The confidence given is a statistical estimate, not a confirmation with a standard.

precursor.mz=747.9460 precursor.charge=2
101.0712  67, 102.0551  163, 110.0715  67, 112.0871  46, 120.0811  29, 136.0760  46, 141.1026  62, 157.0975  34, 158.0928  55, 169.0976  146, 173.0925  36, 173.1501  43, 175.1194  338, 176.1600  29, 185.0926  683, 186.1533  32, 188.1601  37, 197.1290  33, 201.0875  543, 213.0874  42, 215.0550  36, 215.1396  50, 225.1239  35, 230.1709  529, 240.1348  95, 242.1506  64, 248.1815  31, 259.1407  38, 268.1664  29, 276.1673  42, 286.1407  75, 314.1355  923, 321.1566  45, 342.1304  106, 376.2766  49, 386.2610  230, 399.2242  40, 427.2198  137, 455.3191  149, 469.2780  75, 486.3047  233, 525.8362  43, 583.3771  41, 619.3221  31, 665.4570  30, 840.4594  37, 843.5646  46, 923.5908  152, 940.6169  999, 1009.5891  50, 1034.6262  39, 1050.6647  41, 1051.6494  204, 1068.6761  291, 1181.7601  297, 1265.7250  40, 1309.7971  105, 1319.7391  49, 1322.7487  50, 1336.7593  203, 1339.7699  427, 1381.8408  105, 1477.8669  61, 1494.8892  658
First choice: [Acetyl]-AAEIQPK[TMT6plex]PLTR (confidence 0.99)
PTMs: acetylation on the N-terminus and a TMT 6/10/11-plex tag on K7
Precursor mass error: +0.4 ppm
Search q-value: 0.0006
From protein: WD repeat and FYVE domain-containing protein 2 (WDFY2, Q96P53)
Position in protein: 2-12
Organism: Homo sapiens
Precursor neutral mass: 1493.877 Da
Fragment ions:
* 101.0712 = imm. Q
* 102.0551 = imm. E
* 112.0871 = imm. R-NH3
* 157.0975 = a2+
* 158.0928 = y1-NH3+
* 173.0925 = int. AE-CO
* 175.1194 = y1+
* 185.0926 = b2+
* 197.1290 = int. LT-H2O
* 201.0875 = int. AE
* 215.1396 = int. LT
* 230.1709 = tag ion
* 242.1506 = int. IQ
* 259.1407 = y2-NH3+
* 276.1673 = y2+
* 286.1407 = a3+
* 314.1355 = b3+
* 399.2242 = a4+
* 427.2198 = b4+
* 455.3191 = int. PK[TMT6plex]
* 469.2780 = y4-NH3+
* 486.3047 = y4+
* 525.8362 = y7-H2O++
* 583.3771 = int. QPK[TMT6plex]
* 665.4570 = int. PK[TMT6plex]PL
* 843.5646 = y5+
* 923.5908 = y6-NH3+
* 940.6169 = y6+
* 1009.5891 = b7+
* 1050.6647 = y7-H2O+
* 1051.6494 = y7-NH3+
* 1068.6761 = y7+
* 1181.7601 = y8+
* 1381.8408 = y10+
* 1494.8892 = p+

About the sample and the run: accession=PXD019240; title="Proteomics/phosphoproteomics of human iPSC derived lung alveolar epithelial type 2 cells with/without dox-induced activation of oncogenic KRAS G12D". The sample under study is from Homo sapiens. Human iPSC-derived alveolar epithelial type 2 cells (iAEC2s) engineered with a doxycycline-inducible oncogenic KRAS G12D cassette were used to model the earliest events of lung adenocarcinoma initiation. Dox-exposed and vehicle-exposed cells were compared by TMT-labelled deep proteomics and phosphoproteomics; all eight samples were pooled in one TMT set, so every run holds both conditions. Recorded for this sample: strain: iPSC line with NKX2-1 GFP and SFTPC tdTomato reporters; material: iPSC-derived alveolar epithelial type 2 cells; genotype: doxycycline-inducible KRAS G12D in AAVS1; extract: whole proteome; tmt mix: doxycycline vs vehicle. enzyme=trypsin. Instrument: Q Exactive HF-X. Processing: isotope clusters collapsed and converted to charge 1; other peaks left as measured.